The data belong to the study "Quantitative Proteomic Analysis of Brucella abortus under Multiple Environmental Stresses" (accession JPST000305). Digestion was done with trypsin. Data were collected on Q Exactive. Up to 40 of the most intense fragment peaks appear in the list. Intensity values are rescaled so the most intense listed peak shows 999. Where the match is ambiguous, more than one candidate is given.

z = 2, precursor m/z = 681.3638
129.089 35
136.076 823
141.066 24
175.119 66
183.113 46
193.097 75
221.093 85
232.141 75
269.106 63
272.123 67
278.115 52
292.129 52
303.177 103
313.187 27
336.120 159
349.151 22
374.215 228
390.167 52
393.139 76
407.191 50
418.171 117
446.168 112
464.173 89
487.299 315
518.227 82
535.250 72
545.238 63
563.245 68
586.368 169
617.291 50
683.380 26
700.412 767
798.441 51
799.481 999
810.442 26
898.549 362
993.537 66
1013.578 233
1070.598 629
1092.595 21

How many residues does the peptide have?
It contains 14 residues.

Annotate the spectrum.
{"175.119": "y1 +R", "232.141": "y2 +G", "303.177": "y3 +A", "374.215": "y4 +A", "487.299": "y5 +L", "586.368": "y6 +V", "700.412": "y7 +N", "799.481": "y8 +V", "898.549": "y9 +V", "1013.578": "y10 +D", "1070.598": "y11 +G", "292.129": "b3 +AGY", "349.151": "b4 +G", "464.173": "b5 +D", "563.245": "b6 +V", "683.380": "y7-NH3", "446.168": "b5-H2O", "545.238": "b6-H2O", "535.250": "a6", "193.097": "int GY-CO", "221.093": "int GY", "272.123": "int GDV", "278.115": "int GYG", "313.187": "int VVN", "336.120": "int YGD", "393.139": "int GYGD", "136.076": "immonium Y"}

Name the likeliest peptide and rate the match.
1. AGYGDVVNVLAAGR (near certain, 99%)

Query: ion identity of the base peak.
Peak m/z 799.481 -> y8: the last 8 residues (VNVLAAGR), charge 1+.

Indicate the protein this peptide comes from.
ATP-dependent helicase (BruAb1_1754, Q57BB2), residues 712 to 725.

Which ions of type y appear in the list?
y1, y2, y3, y4, y5, y6, y7, y8, y9, y10 and y11.